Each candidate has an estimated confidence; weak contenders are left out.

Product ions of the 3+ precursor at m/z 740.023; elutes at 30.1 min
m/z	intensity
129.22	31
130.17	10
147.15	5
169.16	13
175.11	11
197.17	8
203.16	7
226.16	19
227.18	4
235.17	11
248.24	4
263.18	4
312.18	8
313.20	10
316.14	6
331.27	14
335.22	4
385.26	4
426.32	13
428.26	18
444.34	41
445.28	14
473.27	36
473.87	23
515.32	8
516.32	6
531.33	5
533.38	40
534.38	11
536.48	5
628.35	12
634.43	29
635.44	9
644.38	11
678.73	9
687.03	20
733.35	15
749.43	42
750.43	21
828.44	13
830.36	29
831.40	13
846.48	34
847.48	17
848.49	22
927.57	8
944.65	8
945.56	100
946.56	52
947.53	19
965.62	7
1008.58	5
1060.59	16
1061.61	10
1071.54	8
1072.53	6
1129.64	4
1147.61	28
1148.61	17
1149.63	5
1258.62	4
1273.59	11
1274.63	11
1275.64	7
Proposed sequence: TTKIPCDSPQSDPVDTPTSTK
Est. probability: 99%
PTMs: none; Matched intensity: 75%; Bond coverage: 15 of 20; Protein match: Proliferation marker protein Ki-67 (MKI67, P46013); Position in protein: 1246-1266; Species: Homo sapiens; Observed mass: 2217.047 Da; Stretches of unproven order: P5-C6, D7-S8, P9-Q10, P17-T18
Peak annotations: 129.22 is y1-H2O, 147.15 is y1, 175.11 is a2, 203.16 is b2, 248.24 is y2, 313.20 is b3-H2O, 331.27 is b3, 335.22 is y3, 426.32 is b4-H2O, 444.34 is b4, 445.28 is b4 M+1, 473.27 is y9++, 515.32 is y5-H2O, 533.38 is y5, 534.38 is y5 M+1, 536.48 is b10++, 628.35 is b12-H2O++, 634.43 is y6, 635.44 is y6 M+1, 644.38 is b6, 687.03 is y13++, 749.43 is y7, 750.43 is y7 M+1, 828.44 is b8-H2O, 846.48 is b8, 847.48 is b8 M+1, 848.49 is y8, 927.57 is y9-H2O, 944.65 is y18++, 945.56 is y9, 946.56 is y9 M+1, 1008.58 is y19++, 1060.59 is y10, 1061.61 is y10 M+1, 1071.54 is b10, 1072.53 is b10 M+1, 1129.64 is y11-H2O, 1147.61 is y11, 1148.61 is y11 M+1, 1258.62 is y12-NH3, 1273.59 is b12

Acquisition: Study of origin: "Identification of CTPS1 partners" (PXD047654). The biological material was derived from Homo sapiens. Experimental condition: strain: HEK293T; material: cells; extract: GFP-Trap immunoprecipitate, on-bead tryptic digest. Digestion protease: trypsin. Instrument: Orbitrap Fusion (fragmentation by HCD). Fragments were measured at unit resolution, so match them within 0.5 m/z.